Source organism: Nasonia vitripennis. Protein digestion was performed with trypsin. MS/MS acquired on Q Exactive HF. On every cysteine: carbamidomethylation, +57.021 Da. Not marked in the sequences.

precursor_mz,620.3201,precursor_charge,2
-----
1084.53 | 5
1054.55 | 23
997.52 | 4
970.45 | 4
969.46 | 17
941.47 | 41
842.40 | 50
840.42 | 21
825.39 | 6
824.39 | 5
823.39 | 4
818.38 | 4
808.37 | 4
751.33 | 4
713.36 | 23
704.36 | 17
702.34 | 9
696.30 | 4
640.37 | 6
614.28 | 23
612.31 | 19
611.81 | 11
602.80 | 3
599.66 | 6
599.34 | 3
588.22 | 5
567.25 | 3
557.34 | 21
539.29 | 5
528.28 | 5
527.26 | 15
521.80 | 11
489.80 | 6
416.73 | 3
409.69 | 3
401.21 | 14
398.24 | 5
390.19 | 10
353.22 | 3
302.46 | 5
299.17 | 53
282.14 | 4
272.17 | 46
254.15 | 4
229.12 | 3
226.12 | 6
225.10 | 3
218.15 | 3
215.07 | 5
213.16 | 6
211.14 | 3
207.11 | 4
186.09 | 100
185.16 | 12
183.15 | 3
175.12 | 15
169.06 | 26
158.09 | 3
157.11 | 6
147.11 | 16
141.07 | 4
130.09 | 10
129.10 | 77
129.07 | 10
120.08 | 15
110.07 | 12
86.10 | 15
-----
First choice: GQLVEVSHNEK
Assignment confidence: 99%
Modifications: none | Chemical formula: C52H86N16O19 | Calculated monoisotopic mass: 1238.6255 Da
Peak assignments:
186.09  b2
129.10  y1-H2O
299.17  b3
842.40  y7
941.47  y8
169.06  b2-NH3
614.28  y5
1054.55  y9
713.36  y6
147.11  y1
527.26  y4
86.10  imm. L/I
110.07  imm. H
185.16  internal LV-CO
611.81  prec-NH3^2
390.19  y3
130.09  y1-NH3
213.16  internal LV
825.39  y7-NH3
824.39  y7-H2O
398.24  b4
282.14  b3-NH3
229.12  internal VE
225.10  internal SH
416.73  b8-H2O^2
158.09  a2